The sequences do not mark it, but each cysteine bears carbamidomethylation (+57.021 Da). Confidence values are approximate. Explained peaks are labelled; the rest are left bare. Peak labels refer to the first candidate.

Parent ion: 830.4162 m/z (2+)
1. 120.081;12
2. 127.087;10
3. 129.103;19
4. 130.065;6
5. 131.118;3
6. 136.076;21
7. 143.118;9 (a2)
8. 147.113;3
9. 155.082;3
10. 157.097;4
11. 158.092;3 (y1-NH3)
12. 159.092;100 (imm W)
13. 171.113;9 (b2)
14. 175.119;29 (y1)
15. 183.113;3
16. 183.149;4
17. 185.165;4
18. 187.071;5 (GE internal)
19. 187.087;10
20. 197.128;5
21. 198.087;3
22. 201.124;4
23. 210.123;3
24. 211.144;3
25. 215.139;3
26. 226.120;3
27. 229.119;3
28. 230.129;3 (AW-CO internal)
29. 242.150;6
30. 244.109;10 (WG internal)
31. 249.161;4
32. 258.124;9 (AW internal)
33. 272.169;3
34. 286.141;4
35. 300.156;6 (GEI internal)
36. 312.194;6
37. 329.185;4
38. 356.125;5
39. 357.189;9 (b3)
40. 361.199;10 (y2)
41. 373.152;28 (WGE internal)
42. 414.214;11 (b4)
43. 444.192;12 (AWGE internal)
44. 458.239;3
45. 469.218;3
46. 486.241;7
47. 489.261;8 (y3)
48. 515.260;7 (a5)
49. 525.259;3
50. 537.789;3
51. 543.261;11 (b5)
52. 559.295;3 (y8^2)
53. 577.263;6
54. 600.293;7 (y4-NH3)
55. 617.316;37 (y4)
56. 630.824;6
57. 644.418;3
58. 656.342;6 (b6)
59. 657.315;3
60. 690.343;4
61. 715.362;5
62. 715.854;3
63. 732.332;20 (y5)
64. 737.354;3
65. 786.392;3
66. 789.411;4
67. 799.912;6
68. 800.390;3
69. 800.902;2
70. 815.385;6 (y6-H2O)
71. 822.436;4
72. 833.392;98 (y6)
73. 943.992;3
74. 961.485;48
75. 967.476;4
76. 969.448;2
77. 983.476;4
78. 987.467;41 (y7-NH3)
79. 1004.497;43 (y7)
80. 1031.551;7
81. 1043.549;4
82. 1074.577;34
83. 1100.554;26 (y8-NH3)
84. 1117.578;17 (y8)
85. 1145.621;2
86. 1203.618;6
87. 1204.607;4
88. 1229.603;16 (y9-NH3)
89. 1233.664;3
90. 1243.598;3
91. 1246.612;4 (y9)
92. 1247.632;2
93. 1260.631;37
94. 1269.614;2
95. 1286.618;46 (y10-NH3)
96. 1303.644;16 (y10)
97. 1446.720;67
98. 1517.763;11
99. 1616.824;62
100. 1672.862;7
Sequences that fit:
* VAWGEIK(+43.01)TDQQWR (confidence 90%)
Mods: carbamylation on K7; Molecular formula: C74H110N22O22; Calculated monoisotopic mass: 1658.8165 Da; Share of listed intensity explained: 55%; Precursor neutral mass: 1658.818 Da

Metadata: Source organism: Enterobacter cloacae. Recorded for this sample: strain: ATCC 23355; material: cell lysate; extract: streptavidin enrichment of click-labelled proteins. Peptides were generated by digestion with trypsin. Which instrument? Q Exactive Plus. Fragments with a clear isotope pattern were recalculated as singly charged ions.